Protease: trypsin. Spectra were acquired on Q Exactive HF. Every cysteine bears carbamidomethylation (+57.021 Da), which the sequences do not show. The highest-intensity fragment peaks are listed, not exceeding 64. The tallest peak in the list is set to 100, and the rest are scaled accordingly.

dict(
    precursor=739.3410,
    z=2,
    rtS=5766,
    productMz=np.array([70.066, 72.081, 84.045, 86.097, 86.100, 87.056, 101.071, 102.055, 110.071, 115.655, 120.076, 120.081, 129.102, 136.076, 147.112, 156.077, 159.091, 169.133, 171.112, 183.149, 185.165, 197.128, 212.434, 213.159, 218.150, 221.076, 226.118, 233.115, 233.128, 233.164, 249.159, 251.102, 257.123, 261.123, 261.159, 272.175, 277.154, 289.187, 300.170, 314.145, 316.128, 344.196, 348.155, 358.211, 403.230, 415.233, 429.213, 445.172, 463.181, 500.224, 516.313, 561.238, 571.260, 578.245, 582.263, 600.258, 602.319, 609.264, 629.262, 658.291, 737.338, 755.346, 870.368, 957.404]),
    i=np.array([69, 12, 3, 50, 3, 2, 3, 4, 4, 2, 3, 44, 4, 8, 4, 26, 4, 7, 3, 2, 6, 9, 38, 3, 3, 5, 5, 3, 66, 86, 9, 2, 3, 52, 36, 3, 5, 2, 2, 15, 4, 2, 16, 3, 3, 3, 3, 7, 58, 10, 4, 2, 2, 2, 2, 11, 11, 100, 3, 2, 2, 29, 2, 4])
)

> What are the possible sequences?
* FLPYSDPSAWGTH (99%)

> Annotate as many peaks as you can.
y11^2+ at 609.264, a2 at 233.164, immonium P at 70.066, internal PY-28 at 233.128, internal PYSD at 463.181, internal PY at 261.123, immonium L/I at 86.097, immonium F at 120.081, b2 at 261.159, y7 at 755.346, y1 at 156.077, internal PYS at 348.155, y3 at 314.145, y11-18^2+ at 600.258, y4 at 500.224, immonium Y at 136.076, immonium W at 159.091, immonium H at 110.071, y9 at 957.404, y2 at 257.123, b3 at 358.211, internal YS at 251.102, y8 at 870.368, y7-18 at 737.338, y5 at 571.260, y6 at 658.291

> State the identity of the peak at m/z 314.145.
The ion observed at m/z 314.145 is y3. It represents the last 3 residues (GTH), charge 1+.